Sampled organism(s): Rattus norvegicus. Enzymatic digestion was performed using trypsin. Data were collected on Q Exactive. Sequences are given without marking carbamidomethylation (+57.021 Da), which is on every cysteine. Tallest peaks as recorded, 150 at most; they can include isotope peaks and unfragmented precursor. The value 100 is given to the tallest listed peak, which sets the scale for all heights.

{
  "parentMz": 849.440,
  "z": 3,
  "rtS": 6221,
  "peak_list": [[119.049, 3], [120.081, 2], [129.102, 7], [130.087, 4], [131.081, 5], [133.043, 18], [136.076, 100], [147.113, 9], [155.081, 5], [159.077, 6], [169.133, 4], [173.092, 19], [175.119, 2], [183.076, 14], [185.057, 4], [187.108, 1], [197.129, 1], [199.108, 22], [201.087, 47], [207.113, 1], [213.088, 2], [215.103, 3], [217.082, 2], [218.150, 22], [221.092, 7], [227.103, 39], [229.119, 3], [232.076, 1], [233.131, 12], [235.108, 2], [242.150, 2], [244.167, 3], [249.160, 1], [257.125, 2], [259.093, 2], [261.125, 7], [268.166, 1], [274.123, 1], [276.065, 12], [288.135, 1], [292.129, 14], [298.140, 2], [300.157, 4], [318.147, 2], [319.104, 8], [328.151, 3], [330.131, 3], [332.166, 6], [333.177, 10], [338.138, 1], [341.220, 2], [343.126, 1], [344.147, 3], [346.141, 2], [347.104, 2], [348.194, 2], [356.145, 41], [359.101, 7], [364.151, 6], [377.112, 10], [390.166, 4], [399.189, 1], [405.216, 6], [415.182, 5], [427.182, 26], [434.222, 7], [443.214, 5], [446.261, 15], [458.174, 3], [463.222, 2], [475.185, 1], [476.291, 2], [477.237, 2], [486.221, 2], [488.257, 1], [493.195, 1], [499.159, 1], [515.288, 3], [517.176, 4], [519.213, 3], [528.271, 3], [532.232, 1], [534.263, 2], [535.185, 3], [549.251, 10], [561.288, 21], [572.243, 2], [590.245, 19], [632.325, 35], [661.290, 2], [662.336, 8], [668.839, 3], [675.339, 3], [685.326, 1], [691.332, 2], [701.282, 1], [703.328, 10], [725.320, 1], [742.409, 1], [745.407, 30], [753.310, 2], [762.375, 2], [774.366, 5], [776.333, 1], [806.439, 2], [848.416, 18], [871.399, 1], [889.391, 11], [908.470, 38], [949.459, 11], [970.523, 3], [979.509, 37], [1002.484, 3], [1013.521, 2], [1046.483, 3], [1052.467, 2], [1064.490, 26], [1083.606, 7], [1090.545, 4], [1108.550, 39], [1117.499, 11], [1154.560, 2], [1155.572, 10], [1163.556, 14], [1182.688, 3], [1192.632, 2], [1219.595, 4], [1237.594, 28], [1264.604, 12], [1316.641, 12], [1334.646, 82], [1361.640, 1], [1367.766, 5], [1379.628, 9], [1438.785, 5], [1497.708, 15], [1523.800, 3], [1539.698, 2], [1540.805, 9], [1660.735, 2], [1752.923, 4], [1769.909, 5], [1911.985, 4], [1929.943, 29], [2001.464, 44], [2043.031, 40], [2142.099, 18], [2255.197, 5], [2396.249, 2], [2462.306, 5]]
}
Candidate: YGALVICQTPEQITNLEEVGRR
Confidence: very likely, 90%
Mods: only the fixed ones
Chemical formula: C109H180N32O36S
Explained intensity: 19%
Backbone bonds with an ion: 8 of 21
Protein: Elongation factor Ts, mitochondrial (Tsfm, Q9QYU2)
Position in protein: 233-254
Taxon: Rattus norvegicus
Order taken from the database: Y1-G2, Q8-T9, P10-R21
Fragment annotation: y1 (175.119), y13 (1540.805), y15 (1769.909), y16 (1929.943), y17 (2043.031), y18 (2142.099), y19 (2255.197), b2 (221.092), b3 (292.129), b4 (405.216), internal GAL (242.150), internal TPE (328.151), internal GALV (341.220), internal EEVG (415.182), internal NLEE (486.221), imm(C(cam)) (133.043), imm(Y) (136.076)
Likely co-fragmented peptide: SACDTVDTWLDDTAK (2+), giving y1 (147.113), b2 (159.077), y2 (218.150), y4 (434.222), b5 (535.185), y5 (549.251), y6 (662.336), y7 (848.416), y8 (949.459), y9 (1064.490), y10 (1163.556), y11 (1264.604), y12 (1379.628)